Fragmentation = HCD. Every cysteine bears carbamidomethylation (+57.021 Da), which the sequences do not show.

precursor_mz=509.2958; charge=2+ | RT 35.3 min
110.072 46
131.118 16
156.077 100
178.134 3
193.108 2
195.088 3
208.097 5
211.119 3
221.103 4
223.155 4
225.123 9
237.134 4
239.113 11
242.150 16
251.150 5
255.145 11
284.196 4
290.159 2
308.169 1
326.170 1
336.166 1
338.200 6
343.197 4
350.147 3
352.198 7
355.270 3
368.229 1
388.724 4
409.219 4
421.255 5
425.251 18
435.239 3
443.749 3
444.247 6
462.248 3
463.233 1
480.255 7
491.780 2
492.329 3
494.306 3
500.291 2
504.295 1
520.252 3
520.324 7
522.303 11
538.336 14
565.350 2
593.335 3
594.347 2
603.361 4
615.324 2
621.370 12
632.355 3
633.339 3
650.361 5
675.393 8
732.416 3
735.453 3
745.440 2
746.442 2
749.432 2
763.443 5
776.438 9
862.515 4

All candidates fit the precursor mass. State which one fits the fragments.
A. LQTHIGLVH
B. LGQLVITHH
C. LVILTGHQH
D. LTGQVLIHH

Choice A (LQTHIGLVH).

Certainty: 99%
Assigned peaks: y1 at 156.077, y2 at 255.145, y3 at 368.229, y4 at 425.251, y5 at 538.336, y6 at 675.393, y6++ at 338.200, y7 at 776.438, y7++ at 388.724, b2 at 242.150, b3 at 343.197, b4 at 480.255, b5 at 593.335, b6 at 650.361, b7 at 763.443, b8 at 862.515, y2-H2O at 237.134, y8-H2O++ at 443.749, b2-NH3 at 225.123, b3-NH3 at 326.170, b4-H2O at 462.248, b4-NH3 at 463.233, b6-H2O at 632.355, b6-NH3 at 633.339, b7-H2O at 745.440, a7 at 735.453, parent-H2O++ at 500.291, internal-TH-CO at 211.119, internal-TH-H2O at 221.103, internal-HI-CO at 223.155, internal-TH at 239.113, internal-HI at 251.150, internal-IGL at 284.196, internal-THI at 352.198, internal-THIG at 409.219, internal-HIGL at 421.255, imm H at 110.072